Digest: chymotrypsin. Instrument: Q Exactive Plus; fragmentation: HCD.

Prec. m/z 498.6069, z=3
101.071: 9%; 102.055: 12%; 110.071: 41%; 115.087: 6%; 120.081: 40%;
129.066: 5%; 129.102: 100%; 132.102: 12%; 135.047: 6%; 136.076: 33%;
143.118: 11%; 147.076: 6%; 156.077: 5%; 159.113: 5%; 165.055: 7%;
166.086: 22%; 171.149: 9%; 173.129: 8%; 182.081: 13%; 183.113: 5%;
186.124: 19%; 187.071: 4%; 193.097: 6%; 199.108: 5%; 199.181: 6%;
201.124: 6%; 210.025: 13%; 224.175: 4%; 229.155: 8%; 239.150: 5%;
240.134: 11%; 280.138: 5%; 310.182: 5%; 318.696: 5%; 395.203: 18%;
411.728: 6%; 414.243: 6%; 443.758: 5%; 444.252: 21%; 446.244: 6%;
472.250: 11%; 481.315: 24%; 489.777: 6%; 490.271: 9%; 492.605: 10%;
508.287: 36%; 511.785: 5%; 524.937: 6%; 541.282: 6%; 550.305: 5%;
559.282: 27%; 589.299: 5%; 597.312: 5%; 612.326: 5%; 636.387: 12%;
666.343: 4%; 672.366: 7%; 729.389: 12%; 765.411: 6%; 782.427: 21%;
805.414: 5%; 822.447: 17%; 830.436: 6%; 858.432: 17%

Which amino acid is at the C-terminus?
Tyrosine (Y).

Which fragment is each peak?
182.081 y1+
395.203 y3+
508.287 y4+
636.387 y5+
318.696 y5++
822.447 y7+
411.728 y7++
511.785 y9++
472.250 b4+
559.282 b5+
672.366 b6+
729.389 b7+
858.432 b8+
550.305 b10++
310.182 y5-NH3++
805.414 y7-NH3+
239.150 b2-NH3+
120.081 b2-NH3++
830.436 a8+
492.605 p-H2O+++
102.055 E immonium
136.076 Y immonium

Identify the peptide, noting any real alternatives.
1. VRTDSIGEKLGRY (0.99)

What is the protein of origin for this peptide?
Protein MON2 homolog (MON2, Q7Z3U7), residues 1210 to 1222.

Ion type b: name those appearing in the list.
b4, b5, b6, b7, b8 and b10.